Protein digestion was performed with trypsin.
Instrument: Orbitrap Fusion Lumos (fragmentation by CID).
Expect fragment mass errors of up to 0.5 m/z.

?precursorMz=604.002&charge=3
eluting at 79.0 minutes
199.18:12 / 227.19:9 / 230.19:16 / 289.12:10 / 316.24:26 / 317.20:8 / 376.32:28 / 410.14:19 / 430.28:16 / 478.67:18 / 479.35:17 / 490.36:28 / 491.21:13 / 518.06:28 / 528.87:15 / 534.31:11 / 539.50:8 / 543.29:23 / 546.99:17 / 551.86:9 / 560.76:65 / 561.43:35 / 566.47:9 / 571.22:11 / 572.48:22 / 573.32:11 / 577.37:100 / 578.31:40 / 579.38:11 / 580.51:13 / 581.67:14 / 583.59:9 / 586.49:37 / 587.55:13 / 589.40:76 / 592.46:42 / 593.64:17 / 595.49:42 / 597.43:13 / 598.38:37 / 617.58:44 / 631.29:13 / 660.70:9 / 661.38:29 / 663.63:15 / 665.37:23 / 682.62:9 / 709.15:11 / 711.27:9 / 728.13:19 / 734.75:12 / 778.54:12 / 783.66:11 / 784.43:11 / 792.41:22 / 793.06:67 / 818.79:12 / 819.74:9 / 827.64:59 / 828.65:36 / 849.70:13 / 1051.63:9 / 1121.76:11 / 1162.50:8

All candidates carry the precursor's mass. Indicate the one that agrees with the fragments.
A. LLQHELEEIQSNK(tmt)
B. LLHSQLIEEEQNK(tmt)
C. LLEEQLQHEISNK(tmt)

Answer: C

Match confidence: almost certain
Peak annotations: 199.18 a2; 227.19 b2; 376.32 y1; 478.67 y6^2; 490.36 y2; 528.87 y11^3; 543.29 y7^2; 551.86 b9-H2O^2; 560.76 b9^2; 566.47 y12^3; 577.37 y3; 578.31 y3+i; 598.38 prec-H2O^3; 617.58 b10^2; 663.63 y9^2; 728.13 y10^2; 792.41 y11^2